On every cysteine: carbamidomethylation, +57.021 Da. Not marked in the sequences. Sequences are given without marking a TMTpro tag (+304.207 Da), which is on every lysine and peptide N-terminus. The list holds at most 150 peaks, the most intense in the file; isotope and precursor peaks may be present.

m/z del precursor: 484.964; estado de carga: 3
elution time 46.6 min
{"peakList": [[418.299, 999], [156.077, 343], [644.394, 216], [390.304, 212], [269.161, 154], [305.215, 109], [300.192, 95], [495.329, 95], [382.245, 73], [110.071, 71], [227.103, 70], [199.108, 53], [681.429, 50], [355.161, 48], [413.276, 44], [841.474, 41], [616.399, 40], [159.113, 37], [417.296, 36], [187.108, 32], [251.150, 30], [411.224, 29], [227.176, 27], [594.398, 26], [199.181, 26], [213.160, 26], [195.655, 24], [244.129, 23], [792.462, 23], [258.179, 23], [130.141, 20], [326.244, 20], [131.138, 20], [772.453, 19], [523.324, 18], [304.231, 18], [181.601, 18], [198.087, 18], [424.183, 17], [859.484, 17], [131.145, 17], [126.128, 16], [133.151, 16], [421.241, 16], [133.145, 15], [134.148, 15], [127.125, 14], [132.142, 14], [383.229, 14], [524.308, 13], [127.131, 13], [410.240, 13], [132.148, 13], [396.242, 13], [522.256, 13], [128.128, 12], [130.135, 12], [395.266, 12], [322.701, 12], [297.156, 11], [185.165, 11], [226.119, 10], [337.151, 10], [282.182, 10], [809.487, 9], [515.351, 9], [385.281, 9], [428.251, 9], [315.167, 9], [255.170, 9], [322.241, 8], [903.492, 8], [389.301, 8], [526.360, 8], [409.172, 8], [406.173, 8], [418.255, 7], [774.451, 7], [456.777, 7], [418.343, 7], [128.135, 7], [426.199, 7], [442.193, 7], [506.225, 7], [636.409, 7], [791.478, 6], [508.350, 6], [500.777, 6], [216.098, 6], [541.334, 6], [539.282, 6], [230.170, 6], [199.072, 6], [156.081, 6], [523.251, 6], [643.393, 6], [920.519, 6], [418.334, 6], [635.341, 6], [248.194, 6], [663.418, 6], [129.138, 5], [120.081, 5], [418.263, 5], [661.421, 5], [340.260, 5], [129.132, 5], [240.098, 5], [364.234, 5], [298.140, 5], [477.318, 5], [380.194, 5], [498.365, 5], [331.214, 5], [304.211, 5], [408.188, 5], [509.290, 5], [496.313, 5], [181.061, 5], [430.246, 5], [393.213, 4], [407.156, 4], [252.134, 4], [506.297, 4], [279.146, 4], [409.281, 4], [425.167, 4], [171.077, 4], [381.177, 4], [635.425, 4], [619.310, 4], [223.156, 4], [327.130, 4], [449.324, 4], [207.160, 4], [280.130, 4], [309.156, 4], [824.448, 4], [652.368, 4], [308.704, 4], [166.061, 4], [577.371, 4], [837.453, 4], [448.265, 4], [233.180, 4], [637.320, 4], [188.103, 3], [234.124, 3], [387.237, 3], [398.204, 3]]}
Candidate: IPEQSVLLLH
Reliability: 0.99
Alternatives: none in contention
Theoretical neutral mass: 1451.8673 Da
Intensity explained: 83%
Backbone bonds with an ion: 9 of 9
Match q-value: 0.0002
Protein match: Aspartate aminotransferase, mitochondrial (Got2, P05202)
Observed mass: 1451.870 Da
Specificity: one end was not made by the enzyme
Order not shown by the fragments: none
Annotated peaks:
- 156.077: y1
- 269.161: y2
- 382.245: y3
- 495.329: y4
- 594.398: y5
- 681.429: y6
- 809.487: y7
- 418.299: b1
- 515.351: b2
- 644.394: b3
- 772.453: b4
- 859.484: b5
- 251.150: y2-18
- 364.234: y3-18
- 477.318: y4-18
- 663.418: y6-18
- 791.478: y7-18
- 792.462: y7-17
- 396.242: y7-18^2
- 920.519: y8-18
- 509.290: y9-18^2
- 841.474: b5-18
- 390.304: a1
- 616.399: a3
- 159.113: int(SV-28)
- 185.165: int(VL-28)
- 187.108: int(SV)
- 188.103: int(QS-28)
- 198.087: int(QS-18)
- 199.108: int(PE-28)
- 199.181: int(LL-28)
- 213.160: int(VL)
- 216.098: int(QS)
- 227.103: int(PE)
- 227.176: int(LL)
- 282.182: int(SVL-18)
- 297.156: int(QSV-18)
- 300.192: int(SVL)
- 315.167: int(QSV)
- 326.244: int(VLL)
- 337.151: int(PEQ-18)
- 340.260: int(LLL)
- 355.161: int(PEQ)
- 413.276: int(SVLL)
- 428.251: int(QSVL)
- 442.193: int(PEQS)
- 110.071: imm(H)
- 305.215: cleaved tag
- 126.128: tag reporter
- 127.125: tag reporter
- 127.131: tag reporter
- 128.128: tag reporter
- 128.135: tag reporter
- 129.132: tag reporter
- 129.138: tag reporter
- 130.135: tag reporter
- 130.141: tag reporter
- 131.138: tag reporter
- 131.145: tag reporter
- 132.142: tag reporter
- 132.148: tag reporter
- 133.145: tag reporter
- 133.151: tag reporter
- 134.148: tag reporter

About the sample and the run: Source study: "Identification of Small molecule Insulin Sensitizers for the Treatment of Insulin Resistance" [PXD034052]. The origin of the sample is Mus musculus. The study develops a luminescence-based high-throughput assay for GLUT4 translocation and identifies a small-molecule insulin sensitizer that acts through Unc119 proteins, independently of PPAR. Proteomics samples were TMTpro 16-plex labelled, pooled and fractionated, so each run holds a mix of conditions. Reduction, alkylation, SP3 cleanup, trypsin/Lys-C digestion, TMTpro-16plex labelling, pooling, basic pH reverse-phase fractionation (24 fractions, 12 analysed), stage-tip desalting, LC-MS/MS on Orbitrap Eclipse. Experimental condition: multiplex: pooled TMTpro-16plex channels of mixed experimental conditions. enzyme=trypsin. Peptides were fragmented with HCD and the spectra were recorded on Orbitrap Eclipse.